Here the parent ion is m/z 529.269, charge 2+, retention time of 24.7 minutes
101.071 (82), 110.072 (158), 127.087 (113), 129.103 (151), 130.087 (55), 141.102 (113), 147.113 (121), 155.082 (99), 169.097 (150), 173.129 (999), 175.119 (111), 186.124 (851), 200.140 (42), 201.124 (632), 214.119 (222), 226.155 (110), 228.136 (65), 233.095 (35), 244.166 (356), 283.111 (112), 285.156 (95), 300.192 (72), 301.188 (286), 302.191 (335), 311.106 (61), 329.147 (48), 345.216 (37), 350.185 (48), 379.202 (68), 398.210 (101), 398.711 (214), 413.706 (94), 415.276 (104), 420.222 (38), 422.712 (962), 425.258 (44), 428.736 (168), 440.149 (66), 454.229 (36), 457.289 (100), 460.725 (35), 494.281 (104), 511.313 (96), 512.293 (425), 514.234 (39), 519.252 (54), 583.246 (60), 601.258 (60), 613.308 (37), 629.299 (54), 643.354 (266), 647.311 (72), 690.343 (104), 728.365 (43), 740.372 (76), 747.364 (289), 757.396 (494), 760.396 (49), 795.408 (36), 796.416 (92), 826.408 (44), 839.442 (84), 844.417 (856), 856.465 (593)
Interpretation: NVPGSGNTSPK
Est. probability: 0.99
Not ruled out: none found
Mods: none | Molecular formula: C43H72N14O17 | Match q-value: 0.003 | Protein match: PAT complex subunit CCDC47 (CCDC47, A0A8V0ZLD8) | Location: 372-382 | Observed mass: 1056.523 Da | Termini: one end was not made by the enzyme | Order taken from the database: N1-V2, S5-S9
Fragment assignments:
147.113  y1
244.166  y2
690.343  y7
747.364  y8
844.417  y9
422.712  y9++
214.119  b2
129.103  y1-H2O
130.087  y1-NH3
226.155  y2-H2O
826.408  y9-H2O
413.706  y9-H2O++
350.185  b4-H2O
186.124  a2

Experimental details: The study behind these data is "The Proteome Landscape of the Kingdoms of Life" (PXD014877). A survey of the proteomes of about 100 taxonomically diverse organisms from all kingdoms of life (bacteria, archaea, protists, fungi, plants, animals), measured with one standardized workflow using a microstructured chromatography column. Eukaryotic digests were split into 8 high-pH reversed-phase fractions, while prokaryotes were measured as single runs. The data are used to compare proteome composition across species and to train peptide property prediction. Proteolytic enzyme: trypsin. Spectra were acquired by HCD fragmentation; the instrument was Q Exactive.